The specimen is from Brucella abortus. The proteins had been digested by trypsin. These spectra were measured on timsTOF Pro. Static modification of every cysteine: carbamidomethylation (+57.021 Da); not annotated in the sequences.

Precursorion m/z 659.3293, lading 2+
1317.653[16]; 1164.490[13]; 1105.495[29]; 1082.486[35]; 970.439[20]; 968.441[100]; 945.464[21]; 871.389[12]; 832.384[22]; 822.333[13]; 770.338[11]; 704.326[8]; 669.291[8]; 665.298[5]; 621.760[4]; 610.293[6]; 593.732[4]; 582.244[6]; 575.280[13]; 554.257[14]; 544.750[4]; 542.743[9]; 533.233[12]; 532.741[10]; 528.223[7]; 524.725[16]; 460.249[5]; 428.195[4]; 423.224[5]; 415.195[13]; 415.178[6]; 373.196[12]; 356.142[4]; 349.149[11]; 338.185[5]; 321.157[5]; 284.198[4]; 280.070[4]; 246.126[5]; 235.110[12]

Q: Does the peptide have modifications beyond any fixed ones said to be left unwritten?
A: None to report.

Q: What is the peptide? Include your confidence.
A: VLCLQEDVADR (99%)

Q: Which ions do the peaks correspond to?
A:
| m/z | ion |
|---|---|
| 373.196 | b3 |
| 460.249 | y4 |
| 575.280 | y5 |
| 704.326 | y6 |
| 832.384 | y7 |
| 945.464 | y8 |
| 1105.495 | y9 |
| 1317.653 | precursor |
Probable co-eluting peptide: YANPTTDMFEK (2+), giving b2 235.110, b3 349.149, y3 423.224, y5 669.291, y6 770.338, y7 871.389, y8 968.441, y9 1082.486